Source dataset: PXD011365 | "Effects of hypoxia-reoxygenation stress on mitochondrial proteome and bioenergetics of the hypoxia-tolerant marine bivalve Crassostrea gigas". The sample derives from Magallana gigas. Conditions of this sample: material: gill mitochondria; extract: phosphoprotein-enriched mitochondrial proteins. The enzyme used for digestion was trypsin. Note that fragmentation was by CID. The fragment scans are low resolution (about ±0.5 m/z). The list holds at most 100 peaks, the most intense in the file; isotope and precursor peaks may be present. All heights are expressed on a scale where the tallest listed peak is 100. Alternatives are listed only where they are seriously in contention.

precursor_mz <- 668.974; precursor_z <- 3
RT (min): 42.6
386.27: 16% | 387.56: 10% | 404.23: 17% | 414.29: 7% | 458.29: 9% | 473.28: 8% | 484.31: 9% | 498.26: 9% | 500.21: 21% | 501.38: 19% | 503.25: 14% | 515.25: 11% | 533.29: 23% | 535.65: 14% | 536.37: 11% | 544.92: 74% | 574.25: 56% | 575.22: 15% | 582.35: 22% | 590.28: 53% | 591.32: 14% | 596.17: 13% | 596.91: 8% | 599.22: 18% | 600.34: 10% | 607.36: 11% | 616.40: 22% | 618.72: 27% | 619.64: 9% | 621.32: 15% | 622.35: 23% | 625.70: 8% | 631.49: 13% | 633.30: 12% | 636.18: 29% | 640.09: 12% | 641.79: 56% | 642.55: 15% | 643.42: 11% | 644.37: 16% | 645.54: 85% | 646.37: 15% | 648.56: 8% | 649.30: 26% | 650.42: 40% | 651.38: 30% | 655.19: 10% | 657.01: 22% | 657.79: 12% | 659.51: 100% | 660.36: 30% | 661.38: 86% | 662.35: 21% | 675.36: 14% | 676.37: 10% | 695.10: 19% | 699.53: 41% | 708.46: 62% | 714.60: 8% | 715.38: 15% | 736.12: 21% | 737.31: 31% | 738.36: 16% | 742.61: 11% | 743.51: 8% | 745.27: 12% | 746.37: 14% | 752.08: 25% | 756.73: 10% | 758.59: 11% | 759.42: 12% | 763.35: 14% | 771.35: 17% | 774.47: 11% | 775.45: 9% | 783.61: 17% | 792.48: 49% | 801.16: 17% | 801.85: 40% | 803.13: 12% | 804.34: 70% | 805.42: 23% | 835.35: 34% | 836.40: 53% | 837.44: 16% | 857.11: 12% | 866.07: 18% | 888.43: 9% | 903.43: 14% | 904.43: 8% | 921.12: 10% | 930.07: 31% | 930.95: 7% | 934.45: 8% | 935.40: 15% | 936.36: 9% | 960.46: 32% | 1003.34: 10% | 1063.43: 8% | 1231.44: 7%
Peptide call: RDEQTEEDGGNLASVEQK
How sure: very high
Modifications: none
Backbone bonds with an ion: 11 of 17
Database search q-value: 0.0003
Observed mass: 2003.900 Da
Residues the ladder does not order: R1-E3, Q4-E6, E7-D8, G10-N11
Assignments: 404.23 y3 | 503.25 y4 | 590.28 y5 | 661.38 y6 | 774.47 y7 | 473.28 y9^2 | 803.13 y15^2 | 759.42 b6 | 1003.34 b8 | 1231.44 b11 | 616.40 b11^2 | 708.46 b13^2 | 752.08 b14^2 | 801.85 b15^2 | 866.07 b16^2 | 930.07 b17^2 | 699.53 b13-H2O^2 | 792.48 b15-H2O^2 | 888.43 y8 or b7 | 591.32 y5 isotope | 662.35 y6 isotope